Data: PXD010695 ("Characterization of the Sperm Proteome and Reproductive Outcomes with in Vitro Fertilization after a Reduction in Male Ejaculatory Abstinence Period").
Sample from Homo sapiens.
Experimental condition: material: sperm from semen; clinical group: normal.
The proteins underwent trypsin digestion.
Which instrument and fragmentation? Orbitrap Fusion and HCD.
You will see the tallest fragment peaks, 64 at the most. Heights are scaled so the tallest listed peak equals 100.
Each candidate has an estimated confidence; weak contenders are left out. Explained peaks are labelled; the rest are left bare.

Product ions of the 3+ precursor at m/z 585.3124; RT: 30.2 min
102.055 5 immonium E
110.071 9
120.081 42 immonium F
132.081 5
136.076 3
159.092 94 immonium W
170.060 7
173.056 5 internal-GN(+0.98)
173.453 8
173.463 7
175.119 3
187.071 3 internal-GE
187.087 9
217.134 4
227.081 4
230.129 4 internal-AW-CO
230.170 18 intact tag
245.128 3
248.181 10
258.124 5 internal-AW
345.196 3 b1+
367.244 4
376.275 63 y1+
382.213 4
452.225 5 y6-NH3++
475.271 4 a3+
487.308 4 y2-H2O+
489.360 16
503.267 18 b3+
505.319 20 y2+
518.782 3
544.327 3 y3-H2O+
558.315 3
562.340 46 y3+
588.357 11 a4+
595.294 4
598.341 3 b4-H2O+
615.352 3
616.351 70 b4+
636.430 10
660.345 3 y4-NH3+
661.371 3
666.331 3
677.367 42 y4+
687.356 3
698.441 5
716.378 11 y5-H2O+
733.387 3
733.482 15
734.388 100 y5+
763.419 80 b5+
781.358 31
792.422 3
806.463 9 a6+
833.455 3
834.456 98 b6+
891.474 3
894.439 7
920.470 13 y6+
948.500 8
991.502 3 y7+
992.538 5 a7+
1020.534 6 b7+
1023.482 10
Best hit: (+229.16)-DGTLFAWGN(+0.98)GEK(+229.16)
Confidence in the match: very strong, 99%
Mods: a TMT 6/10/11-plex tag on the N-terminus, deamidation on N9 and a TMT 6/10/11-plex tag on K12; Theoretical neutral mass: 1752.9088 Da; Precursor error: +3.7 ppm; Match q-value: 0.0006; From protein: Eukaryotic translation initiation factor 2A (EIF2A, Q9BY44); Observed mass: 1752.915 Da